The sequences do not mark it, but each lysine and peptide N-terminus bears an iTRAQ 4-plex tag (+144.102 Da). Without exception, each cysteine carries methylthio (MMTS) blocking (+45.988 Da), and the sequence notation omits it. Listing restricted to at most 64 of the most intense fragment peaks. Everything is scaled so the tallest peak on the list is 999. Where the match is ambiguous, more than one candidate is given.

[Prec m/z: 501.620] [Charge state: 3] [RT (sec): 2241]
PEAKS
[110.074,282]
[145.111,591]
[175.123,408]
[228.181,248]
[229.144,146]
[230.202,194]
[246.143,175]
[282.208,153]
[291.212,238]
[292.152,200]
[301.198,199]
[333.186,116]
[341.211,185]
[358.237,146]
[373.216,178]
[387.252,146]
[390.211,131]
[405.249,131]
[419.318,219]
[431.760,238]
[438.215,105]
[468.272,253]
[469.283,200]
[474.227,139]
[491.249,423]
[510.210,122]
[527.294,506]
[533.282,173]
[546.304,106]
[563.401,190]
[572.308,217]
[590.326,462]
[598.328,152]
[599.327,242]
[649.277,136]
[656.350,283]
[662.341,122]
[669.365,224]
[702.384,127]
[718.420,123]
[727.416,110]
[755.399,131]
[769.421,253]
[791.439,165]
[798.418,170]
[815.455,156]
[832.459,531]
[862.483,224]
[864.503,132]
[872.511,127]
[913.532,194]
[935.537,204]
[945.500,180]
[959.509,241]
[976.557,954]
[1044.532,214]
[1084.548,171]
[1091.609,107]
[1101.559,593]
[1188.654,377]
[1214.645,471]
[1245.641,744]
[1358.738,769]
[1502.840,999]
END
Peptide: LGPDNKVTGSAR
Chance of being right: 0.99
Mods: only the fixed ones
Share of listed intensity explained: 28%
Bond coverage: 8 of 11
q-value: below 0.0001
Observed mass: 1501.838 Da
Order not fixed by the main ion series: L1-G2, S10-R12
Fragment matches: y3 = 333.186; y4 = 390.211; y5 = 491.249; y6 = 590.326; y7(2+) = 431.760; y8 = 976.557; y9 = 1091.609; y9(2+) = 546.304; y10 = 1188.654; b4 = 527.294; b6 = 913.532; y5-NH3 = 474.227; y6-H2O = 572.308; b11-NH3(2+) = 656.350; a1 = 230.202; int. PDNK = 599.327

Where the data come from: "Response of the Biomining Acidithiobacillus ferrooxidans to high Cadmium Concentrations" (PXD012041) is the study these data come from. Sample from Acidithiobacillus ferrooxidans ATCC 53993. Digestion protease: trypsin. The instrument was TripleTOF 5600.